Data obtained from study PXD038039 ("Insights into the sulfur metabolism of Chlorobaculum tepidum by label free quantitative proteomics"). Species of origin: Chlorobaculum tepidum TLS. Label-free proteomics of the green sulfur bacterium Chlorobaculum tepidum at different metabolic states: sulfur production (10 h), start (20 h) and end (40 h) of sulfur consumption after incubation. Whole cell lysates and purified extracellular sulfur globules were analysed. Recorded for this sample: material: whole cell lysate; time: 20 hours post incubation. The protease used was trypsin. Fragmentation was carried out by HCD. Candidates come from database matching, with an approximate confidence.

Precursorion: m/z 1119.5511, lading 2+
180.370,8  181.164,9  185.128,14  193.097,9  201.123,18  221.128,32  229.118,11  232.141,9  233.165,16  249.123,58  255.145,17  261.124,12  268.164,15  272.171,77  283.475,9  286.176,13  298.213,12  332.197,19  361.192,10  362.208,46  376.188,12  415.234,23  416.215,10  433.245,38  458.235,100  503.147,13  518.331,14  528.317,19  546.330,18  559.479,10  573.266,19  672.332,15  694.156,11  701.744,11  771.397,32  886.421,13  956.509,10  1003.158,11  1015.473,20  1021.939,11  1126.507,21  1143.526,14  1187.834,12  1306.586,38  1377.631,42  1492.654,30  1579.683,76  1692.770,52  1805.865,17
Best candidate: TFLALLSDAYQEDVVDGEPR
Confidence: near certain, 99%
PTMs: none | Formula: C99H152N24O35 | Error: +1.1 ppm | Explained intensity: 79% | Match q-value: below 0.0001 | Taxon: Chlorobaculum tepidum | Measured neutral mass: 2237.088 Da | Residues whose order the peaks leave open: T1-F2, G17-E18, P19-R20
Marked peaks:
mz,ion
185.128,internal LA
201.123,internal LS
221.128,a2
249.123,b2
255.145,y2-NH3
272.171,y2
298.213,internal LAL
332.197,internal FLA
362.208,b3
415.234,b4-H2O
433.245,b4
458.235,y4
518.331,a5
528.317,b5-H2O
546.330,b5
573.266,y5
672.332,y6
771.397,y7
886.421,y8
1015.473,y9
1126.507,y10-NH3
1143.526,y10
1306.586,y11
1377.631,y12
1492.654,y13
1579.683,y14
1692.770,y15
1805.865,y16